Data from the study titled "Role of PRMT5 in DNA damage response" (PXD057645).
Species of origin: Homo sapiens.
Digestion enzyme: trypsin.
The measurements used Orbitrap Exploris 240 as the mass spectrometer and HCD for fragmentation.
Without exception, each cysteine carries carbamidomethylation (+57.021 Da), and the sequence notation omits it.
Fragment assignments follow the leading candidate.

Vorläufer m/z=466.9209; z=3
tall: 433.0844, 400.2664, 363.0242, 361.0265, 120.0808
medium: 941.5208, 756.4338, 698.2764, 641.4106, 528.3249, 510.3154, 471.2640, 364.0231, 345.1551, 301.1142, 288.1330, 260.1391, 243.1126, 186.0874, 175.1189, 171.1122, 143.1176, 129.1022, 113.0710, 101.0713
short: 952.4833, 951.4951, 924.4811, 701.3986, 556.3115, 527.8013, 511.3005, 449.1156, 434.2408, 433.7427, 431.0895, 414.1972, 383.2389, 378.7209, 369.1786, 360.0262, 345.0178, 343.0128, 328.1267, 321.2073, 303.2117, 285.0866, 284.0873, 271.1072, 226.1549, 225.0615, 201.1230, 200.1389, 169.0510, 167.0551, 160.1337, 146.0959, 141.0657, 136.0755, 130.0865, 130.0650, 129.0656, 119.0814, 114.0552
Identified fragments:
101.0713 Imm-Q
113.0710 a1
120.0808 Imm-F
141.0657 b1
143.1176 internal GI-CO
171.1122 internal GI
175.1189 y1
186.0874 internal GQ
226.1549 internal PK
260.1391 a2
271.1072 b2-NH3
288.1330 b2
301.1142 internal GQD
303.2117 y2
321.2073 y5 2+
328.1267 b3-NH3
345.1551 b3
378.7209 y6 2+
383.2389 y3-NH3
400.2664 y3
414.1972 internal IGQD
433.7427 y7-H2O 2+
434.2408 y7-NH3 2+
471.2640 y8 2+
510.3154 y4-H2O
511.3005 y4-NH3
527.8013 y9 2+
528.3249 y4
556.3115 y10 2+
641.4106 y5
756.4338 y6
924.4811 y8-NH3
941.5208 y8
First choice: [+26.0157]-NFGIGQDIQPKR - 80%; else another sequence or form - 20%